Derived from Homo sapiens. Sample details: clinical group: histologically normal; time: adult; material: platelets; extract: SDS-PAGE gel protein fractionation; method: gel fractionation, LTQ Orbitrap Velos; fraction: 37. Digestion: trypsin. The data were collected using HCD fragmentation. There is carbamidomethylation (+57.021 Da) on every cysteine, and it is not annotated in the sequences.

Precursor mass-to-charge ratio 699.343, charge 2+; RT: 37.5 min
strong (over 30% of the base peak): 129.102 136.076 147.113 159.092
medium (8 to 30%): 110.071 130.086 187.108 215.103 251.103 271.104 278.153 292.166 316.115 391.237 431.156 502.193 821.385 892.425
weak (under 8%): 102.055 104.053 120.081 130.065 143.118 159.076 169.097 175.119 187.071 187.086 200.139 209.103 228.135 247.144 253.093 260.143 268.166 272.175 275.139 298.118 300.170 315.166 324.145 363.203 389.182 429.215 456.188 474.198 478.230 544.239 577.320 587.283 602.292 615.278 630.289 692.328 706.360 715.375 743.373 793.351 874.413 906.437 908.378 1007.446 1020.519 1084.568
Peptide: VDYKADEWLMK (moderate, 70%); alternatively VDYKAN[+0.9840]EWLMK (very low, 20%)
Neutral mass: 1396.671 Da
Fragment assignments (top candidate):
mz,ion
129.10,y1-H2O
136.08,imm. Y
159.09,imm. W
147.11,y1
278.15,y2
892.43,y7
130.09,y1-NH3
502.19,internal-ADEW
215.10,b2
316.12,internal-ADE
391.24,y3
292.17,internal-YK
187.11,a2
431.16,internal-DEW
821.39,y6
706.36,y5
1020.52,y8
104.05,imm. M
159.08,internal-AD-CO
577.32,y4
544.24,internal-DEWL
1007.45,b8
478.23,internal-DYKA
260.14,y2-H2O
300.17,internal-WL
874.41,y7-H2O
315.17,internal-KAD
692.33,b6
272.18,internal-WL-CO
429.22,internal-EWL
187.07,internal-AD
102.06,imm. E
363.20,internal-YKA
200.14,internal-KA